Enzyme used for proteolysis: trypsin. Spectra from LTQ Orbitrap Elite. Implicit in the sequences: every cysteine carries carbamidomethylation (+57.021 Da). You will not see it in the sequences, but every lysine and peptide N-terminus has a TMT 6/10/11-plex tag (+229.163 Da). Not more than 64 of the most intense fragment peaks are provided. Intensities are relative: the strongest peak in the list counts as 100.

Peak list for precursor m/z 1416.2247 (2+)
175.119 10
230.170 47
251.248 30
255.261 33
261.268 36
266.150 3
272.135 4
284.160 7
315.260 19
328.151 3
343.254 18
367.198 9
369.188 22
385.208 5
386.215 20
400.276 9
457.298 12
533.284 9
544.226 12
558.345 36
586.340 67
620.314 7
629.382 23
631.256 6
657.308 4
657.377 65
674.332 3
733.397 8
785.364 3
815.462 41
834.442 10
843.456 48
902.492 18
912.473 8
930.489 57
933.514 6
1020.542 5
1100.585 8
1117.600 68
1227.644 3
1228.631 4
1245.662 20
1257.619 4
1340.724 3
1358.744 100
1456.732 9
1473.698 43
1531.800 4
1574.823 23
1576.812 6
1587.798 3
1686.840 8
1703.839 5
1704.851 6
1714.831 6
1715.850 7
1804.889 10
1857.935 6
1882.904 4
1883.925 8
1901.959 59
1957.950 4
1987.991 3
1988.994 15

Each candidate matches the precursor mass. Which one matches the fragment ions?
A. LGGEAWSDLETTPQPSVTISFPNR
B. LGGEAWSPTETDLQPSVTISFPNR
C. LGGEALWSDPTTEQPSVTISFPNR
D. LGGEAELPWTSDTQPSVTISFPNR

B fits best.

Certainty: 99%
Fragment matches:
175.119: y1
230.170: cleaved tag
266.150: internal PSV-H2O
272.135: y2-NH3
284.160: internal PSV
315.260: a1
328.151: internal PTE
343.254: b1
369.188: y3-NH3
385.208: internal PSVT
386.215: y3
400.276: b2
457.298: b3
533.284: y4
544.226: internal PTETD
558.345: a4
586.340: b4
620.314: y5
629.382: a5
657.308: internal PTETDL
657.377: b5
733.397: y6
815.462: a6
834.442: y7
843.456: b6
902.492: a7
912.473: b7-H2O
930.489: b7
933.514: y8
1020.542: y9
1117.600: y10
1227.644: y11-H2O
1228.631: y11-NH3
1245.662: y11
1340.724: y12-H2O
1358.744: y12
1456.732: y13-NH3
1473.698: b12
1574.823: y14
1686.840: y15-NH3
1901.959: y17
1988.994: y18